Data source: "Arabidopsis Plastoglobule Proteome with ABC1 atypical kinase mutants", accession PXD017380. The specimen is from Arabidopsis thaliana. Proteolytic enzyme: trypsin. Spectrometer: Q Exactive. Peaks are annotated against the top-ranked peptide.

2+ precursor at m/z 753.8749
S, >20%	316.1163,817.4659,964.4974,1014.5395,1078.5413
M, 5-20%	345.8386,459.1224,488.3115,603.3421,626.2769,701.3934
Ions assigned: 488.3115 y4, 603.3421 y5 +D, 817.4659 y7 +TL, 964.4974 y8 +M[Oxidation], 1078.5413 y9 +N, 316.1163 b3 +[Acetyl]-SDA, 626.2769 b6-CH4SO
Shortlist: {"[Acetyl]-SDALNM[Oxidation]TLDEIVK": "99%"}
Mods: acetylation on the N-terminus and oxidation on M6
Formula: C63H107N15O25S
Calculated mass: 1505.7283 Da
Explained intensity: 79%
Precursor neutral mass: 1505.735 Da